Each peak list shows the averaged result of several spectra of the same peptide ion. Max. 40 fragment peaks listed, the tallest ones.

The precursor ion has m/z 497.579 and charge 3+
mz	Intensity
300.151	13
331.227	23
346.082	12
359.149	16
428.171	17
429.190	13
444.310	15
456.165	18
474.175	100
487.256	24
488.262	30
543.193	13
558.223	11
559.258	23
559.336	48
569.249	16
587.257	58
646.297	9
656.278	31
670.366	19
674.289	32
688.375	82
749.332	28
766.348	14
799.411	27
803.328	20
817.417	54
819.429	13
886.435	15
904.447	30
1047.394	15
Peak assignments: 300.151 internal DLA, 331.227 y3, 346.082 internal DDD, 359.149 b3, 429.190 internal EDLA, 444.310 y4, 456.165 b4-H2O, 474.175 b4, 559.258 a5, 559.336 y5, 569.249 b5-H2O, 587.257 b5, 646.297 a6, 656.278 b6-H2O, 670.366 y6-H2O, 674.289 b6, 688.375 y6, 799.411 y7-H2O, 803.328 b7, 817.417 y7, 886.435 y8-H2O, 904.447 y8, 1047.394 b9
Best candidate: KDDDLSEEDLALK [0.99]
Modified residues: none | Molecular formula: C62H103N15O27 | Calculated mass: 1489.7148 Da | Order not fixed by the main ion series: K1-D3, A11-K13

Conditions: Source species: Zea mays. Tandem mass spectra were obtained by CID.